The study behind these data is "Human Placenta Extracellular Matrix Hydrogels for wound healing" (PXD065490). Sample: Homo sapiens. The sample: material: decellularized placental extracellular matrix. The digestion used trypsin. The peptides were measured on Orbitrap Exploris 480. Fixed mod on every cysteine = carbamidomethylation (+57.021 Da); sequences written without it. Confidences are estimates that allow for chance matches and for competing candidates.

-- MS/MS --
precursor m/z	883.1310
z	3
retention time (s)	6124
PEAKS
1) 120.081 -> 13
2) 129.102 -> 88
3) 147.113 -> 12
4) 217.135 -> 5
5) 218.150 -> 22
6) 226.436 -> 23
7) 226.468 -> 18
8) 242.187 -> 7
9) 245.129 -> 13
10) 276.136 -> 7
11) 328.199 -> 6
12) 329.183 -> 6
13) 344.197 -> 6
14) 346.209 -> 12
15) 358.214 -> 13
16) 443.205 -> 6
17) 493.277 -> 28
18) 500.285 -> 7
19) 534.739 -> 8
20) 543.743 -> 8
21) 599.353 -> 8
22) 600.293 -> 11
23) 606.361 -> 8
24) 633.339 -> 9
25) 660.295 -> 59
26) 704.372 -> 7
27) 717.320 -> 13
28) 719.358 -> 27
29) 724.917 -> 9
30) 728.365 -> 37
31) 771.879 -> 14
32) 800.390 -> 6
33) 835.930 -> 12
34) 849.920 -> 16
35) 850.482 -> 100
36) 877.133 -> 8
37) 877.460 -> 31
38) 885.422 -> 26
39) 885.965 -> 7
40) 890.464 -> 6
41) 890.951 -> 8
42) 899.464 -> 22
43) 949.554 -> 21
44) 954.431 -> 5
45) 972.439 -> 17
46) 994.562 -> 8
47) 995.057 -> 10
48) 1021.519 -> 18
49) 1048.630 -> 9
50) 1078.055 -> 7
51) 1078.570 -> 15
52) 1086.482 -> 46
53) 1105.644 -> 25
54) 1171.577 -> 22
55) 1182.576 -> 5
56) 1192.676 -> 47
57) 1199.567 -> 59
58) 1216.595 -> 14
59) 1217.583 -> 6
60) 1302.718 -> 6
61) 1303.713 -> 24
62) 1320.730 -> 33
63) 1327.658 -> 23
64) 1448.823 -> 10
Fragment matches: y7 at 850.482 | y1-H2O at 129.102 | b6 at 660.295 | b12 at 1199.567 | y11 at 1192.676 | b11 at 1086.482 | b14^2+ at 728.365 | y12 at 1320.730 | p-NH3^3+ at 877.460 | y4 at 493.277 | b14-H2O^2+ at 719.358 | y10 at 1105.644 | y12-NH3 at 1303.713 | b13 at 1327.658 | a12 at 1171.577 | y2 at 218.150 | b18^2+ at 899.464 | y8 at 949.554 | b20^2+ at 1021.519 | b10 at 972.439 | b17^2+ at 849.920 | b15^2+ at 771.879 | int PF at 245.129 | imm. F at 120.081 | int PFI at 358.214 | b7 at 717.320 | y3 at 346.209 | y1 at 147.113 | b12^2+ at 600.293 | y19^2+ 13C at 995.057 | y13 at 1448.823 | int PFIFQ at 633.339 | y13^2+ at 724.917 | y9 at 1048.630 | b11-H2O^2+ at 534.739 | p-H2O^3+ at 877.133 | y5 at 606.361 | b11^2+ at 543.743 | b18-NH3^2+ at 890.951 | y19^2+ at 994.562 | b21^2+ at 1078.055 | int FQ at 276.136 | int LK at 242.187 | y3-H2O at 328.199 | y3-NH3 at 329.183 | b16^2+ at 800.390 | b18-H2O^2+ at 890.464 | int VPF at 344.197 | y12-H2O at 1302.718 | b9^2+ at 443.205 | b10-H2O at 954.431 | int PF-CO at 217.135
Potential peptides: {"SSDRVDGPASNLKQSGVVPFIFQAK": "99%"}
Modified residues: none
Molecular formula: C117H187N33O37
Calculated monoisotopic mass: 2646.3766 Da
Error: -2.0 ppm
Explained intensity: 87%
Taxon: Homo sapiens
Residues whose order the peaks leave open: S1-D6, P8-A9, P19-F20